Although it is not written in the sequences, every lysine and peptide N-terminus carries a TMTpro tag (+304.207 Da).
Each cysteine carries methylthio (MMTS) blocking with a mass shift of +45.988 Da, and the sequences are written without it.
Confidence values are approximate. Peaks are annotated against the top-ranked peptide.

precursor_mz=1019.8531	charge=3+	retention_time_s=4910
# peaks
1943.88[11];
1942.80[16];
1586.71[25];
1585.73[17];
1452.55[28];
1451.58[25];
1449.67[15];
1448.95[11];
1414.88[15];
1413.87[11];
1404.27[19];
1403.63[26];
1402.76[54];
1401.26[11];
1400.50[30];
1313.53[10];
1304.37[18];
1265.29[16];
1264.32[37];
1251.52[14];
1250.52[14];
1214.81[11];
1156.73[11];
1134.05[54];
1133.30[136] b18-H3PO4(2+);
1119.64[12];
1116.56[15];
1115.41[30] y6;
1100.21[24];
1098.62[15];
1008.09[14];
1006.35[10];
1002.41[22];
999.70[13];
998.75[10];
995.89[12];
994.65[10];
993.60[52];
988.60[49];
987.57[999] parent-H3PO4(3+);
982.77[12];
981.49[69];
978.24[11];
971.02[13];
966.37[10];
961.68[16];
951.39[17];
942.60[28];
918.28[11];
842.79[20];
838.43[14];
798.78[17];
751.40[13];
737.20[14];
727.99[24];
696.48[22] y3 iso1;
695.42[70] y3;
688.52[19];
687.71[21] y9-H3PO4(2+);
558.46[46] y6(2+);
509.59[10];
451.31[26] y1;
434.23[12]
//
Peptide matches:
1. EGPYSISVLYGDEEVPRS[Phospho]PFK: 0.95
Chemical formula: C124[13C]14H212N27[15N]4O44P | Matched intensity: 55% | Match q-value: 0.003 | Protein's organism: Homo sapiens

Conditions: This one is from Homo sapiens. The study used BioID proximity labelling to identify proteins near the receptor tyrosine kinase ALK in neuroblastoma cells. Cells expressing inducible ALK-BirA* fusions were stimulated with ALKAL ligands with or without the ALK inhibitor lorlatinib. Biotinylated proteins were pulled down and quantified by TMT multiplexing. Conditions of this sample: strain: neuroblastoma cell line expressing inducible ALK-BirA*; material: cells; extract: streptavidin pull-down of biotinylated proteins. Enzyme used for proteolysis: trypsin. Spectra were acquired by CID fragmentation; the instrument was Orbitrap Fusion Lumos. Fragment tolerance: 0.5 m/z.